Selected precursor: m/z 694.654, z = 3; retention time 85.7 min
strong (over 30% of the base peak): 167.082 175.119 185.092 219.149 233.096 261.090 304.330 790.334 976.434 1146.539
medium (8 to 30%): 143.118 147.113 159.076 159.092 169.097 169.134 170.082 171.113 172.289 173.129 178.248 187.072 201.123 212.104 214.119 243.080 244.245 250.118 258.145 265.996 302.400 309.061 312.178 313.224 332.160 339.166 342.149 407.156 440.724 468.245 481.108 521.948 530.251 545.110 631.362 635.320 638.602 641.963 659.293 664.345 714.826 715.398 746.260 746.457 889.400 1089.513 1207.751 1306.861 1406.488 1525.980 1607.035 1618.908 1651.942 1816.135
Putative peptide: EMVNYEGLGISVMEMSHR
Match probability: 0.99
PTMs: none; Share of listed intensity explained: 51%; Backbone bonds with an ion: 10 of 17; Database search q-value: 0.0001; Observed mass: 2080.940 Da
Annotated peaks: 143.118: internal GL-CO, 159.076: internal EG-CO, 171.113: internal GL, 173.129: internal IS-CO, 175.119: y1+, 187.072: internal EG, 201.123: internal IS, 214.119: internal VN, 233.096: a2+, 243.080: b2-H2O+, 258.145: internal GIS, 261.090: b2+, 312.178: y2+, 332.160: a3+, 342.149: b3-H2O+, 407.156: internal NYE, 530.251: y4+, 659.293: y5+, 790.334: y6+, 889.400: y7+, 976.434: y8+, 1089.513: y9+, 1146.539: y10+

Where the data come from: Proteolysis: trypsin. Data were collected on Q Exactive.